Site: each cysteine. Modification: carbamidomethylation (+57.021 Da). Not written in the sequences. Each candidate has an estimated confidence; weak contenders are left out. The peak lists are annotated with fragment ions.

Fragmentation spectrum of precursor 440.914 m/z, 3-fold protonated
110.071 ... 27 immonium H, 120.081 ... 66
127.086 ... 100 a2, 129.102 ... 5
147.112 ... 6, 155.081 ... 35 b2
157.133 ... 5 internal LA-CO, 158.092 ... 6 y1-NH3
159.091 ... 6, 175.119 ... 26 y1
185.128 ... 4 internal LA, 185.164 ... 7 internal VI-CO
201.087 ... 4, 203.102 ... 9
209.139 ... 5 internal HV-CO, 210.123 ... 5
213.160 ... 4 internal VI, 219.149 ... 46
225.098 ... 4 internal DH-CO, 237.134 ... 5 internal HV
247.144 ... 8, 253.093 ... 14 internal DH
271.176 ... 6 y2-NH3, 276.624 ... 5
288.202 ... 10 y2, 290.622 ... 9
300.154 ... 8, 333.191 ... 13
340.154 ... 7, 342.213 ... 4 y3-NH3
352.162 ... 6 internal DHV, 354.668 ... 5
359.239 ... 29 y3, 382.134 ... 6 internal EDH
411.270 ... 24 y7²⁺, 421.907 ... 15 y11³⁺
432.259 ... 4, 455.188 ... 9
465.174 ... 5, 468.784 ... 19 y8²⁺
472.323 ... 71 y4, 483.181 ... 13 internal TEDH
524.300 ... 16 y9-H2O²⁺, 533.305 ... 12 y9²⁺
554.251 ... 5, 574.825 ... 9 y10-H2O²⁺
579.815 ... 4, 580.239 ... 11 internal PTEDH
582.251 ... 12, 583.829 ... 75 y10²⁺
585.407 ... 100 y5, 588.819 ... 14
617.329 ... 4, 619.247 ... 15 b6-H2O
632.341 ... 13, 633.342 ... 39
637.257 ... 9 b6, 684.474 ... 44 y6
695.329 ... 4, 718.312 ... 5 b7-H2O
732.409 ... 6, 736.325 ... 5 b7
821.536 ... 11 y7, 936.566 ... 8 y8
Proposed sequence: GPTEDHVILALR (prob. 0.99)
Modifications: none
Elemental formula: C58H97N17O18
Protein's organism: Marchantia polymorpha
Observed mass: 1319.720 Da
Residues whose order the peaks leave open: none

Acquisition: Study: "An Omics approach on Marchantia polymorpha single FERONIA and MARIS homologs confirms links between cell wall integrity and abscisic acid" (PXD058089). Sample from Marchantia polymorpha. Sample conditions: run type: fraction series; material: thallus with rhizoids; pooled conditions: Tak-1, Tak-2, Mpfer-1, Mpmri-1; extract: strong cation exchange fractionation; fraction: SCX fraction 8. The digesting enzyme was trypsin. Instrument and fragmentation method: Q Exactive Plus, HCD.